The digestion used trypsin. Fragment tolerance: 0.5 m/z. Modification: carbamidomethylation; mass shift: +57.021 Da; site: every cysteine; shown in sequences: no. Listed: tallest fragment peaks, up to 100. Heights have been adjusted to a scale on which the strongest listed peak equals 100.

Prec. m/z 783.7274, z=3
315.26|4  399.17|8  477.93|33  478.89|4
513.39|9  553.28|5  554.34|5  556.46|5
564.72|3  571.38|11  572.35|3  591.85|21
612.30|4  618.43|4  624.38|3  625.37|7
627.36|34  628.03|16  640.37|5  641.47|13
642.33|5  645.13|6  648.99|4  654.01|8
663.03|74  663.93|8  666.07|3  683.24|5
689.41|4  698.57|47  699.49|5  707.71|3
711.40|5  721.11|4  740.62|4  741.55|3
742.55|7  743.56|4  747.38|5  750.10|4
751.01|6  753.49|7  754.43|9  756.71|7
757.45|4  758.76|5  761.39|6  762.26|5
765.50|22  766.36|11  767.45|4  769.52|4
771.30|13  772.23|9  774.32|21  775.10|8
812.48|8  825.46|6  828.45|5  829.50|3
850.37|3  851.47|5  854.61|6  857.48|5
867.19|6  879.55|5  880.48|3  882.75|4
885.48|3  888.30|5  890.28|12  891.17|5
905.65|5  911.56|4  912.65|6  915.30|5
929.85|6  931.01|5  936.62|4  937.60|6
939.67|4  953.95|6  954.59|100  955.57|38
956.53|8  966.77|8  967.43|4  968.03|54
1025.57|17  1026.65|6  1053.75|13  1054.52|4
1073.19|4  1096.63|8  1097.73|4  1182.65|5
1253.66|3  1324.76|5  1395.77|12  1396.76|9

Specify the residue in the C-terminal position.
Lysine (K)

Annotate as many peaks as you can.
  315.26 y(3)
  477.93 y(9)(2+)
  513.39 y(10)(2+)
  571.38 b(6)
  572.35 b(6) M+1
  591.85 b(13)(2+)
  624.38 b(7)-H2O
  627.36 b(14)(2+)
  663.03 b(15)(2+)
  698.57 b(16)(2+)
  742.55 y(7)
  743.56 y(7) M+1
  754.43 b(8)-NH3
  771.30 b(8)
  828.45 b(9)
  829.50 b(9) M+1
  854.61 y(18)(2+)
  857.48 y(8)
  885.48 b(10)
  890.28 y(19)(2+)
  939.67 y(20)(2+)
  954.59 y(9)
  955.57 y(9) M+1
  1025.57 y(10)
  1026.65 y(10) M+1
  1053.75 b(23)(2+)
  1096.63 y(11)
  1097.73 y(11) M+1
  1182.65 b(13)
  1253.66 b(14)
  1324.76 b(15)
  1395.77 b(16)
  1396.76 b(16) M+1

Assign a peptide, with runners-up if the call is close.
1) VAAETVAEGGPEAAAAPDGELQAPK [very strong]

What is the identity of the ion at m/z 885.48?
m/z 885.48: b(10), the first 10 residues (VAAETVAEGG), charge 1+.

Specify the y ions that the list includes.
y3, y7, y8, y9, y10, y11, y18, y19 and y20.